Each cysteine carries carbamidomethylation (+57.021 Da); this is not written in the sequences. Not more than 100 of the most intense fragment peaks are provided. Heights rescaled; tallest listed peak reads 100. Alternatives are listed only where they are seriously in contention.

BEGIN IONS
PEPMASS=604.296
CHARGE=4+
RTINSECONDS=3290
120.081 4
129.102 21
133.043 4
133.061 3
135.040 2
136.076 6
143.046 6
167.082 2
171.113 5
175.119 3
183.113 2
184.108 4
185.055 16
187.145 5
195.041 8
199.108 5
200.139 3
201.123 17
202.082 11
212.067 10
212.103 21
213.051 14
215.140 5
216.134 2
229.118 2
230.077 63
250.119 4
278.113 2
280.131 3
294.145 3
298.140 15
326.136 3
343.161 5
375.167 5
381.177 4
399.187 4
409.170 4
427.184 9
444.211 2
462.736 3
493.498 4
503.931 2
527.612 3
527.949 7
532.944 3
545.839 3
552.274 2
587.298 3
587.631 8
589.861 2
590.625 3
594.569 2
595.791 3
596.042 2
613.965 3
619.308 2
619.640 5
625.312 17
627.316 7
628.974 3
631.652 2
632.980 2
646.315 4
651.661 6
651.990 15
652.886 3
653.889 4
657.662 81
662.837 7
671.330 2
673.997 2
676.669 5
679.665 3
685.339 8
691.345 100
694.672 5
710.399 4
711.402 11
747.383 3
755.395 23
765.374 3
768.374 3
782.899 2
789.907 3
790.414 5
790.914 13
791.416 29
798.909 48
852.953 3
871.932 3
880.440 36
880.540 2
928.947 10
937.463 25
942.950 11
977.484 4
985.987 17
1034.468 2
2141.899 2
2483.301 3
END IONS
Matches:
#1 DNITPNYSKGASIERSTFNSRG	secure, 99%
Modified residues: none
Cleavages seen: 11 of 21
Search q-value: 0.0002
Taxon: Trichoplusia ni
Order not fixed by the main ion series: D1-N2, S12-E14, R15-G22
Assignments: 120.081 imm F, 136.076 imm Y, 171.113 int TP-CO, 183.113 int SI-H2O, 184.108 int PN-CO, 187.145 int IT-CO, 199.108 int TP, 201.123 int SI, 202.082 a2, 212.067 b2-H2O, 212.103 int PN, 213.051 b2-NH3, 215.140 int IT, 216.134 int SK, 230.077 b2, 250.119 int NY-CO, 278.113 int NY, 326.136 b3-NH3, 343.161 b3, 375.167 int PNY, 427.184 b4-NH3, 444.211 b4, 462.736 y8 2+, 503.931 y14 3+, 532.944 y15 3+, 587.298 y16 3+, 625.312 y17 3+, 627.316 y11 2+, 657.662 y18 3+, 662.837 y12 2+, 691.345 y13 2+, 755.395 y14 2+, 789.907 y15-H2O 2+, 790.414 y15-H2O 2+ 13C, 798.909 y15 2+, 871.932 y16-NH3 2+, 880.440 y16 2+, 928.947 y17-NH3 2+, 937.463 y17 2+, 977.484 y18-NH3 2+, 985.987 y18 2+

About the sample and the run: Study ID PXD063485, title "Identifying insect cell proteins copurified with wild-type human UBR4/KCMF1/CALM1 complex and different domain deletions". Taxonomy: Trichoplusia ni. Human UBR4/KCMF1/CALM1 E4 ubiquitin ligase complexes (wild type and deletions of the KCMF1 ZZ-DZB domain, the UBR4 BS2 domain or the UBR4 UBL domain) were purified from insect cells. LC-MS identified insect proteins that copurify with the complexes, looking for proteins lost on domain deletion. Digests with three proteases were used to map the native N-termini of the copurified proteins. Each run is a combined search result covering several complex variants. The sample: strain: High Five cells; material: purified recombinant human UBR4/KCMF1/CALM1 complex with copurified insect proteins; extract: HisTrap affinity and size-exclusion purification. enzyme=Asp-N. Spectra were recorded on Orbitrap Exploris 480 using HCD fragmentation.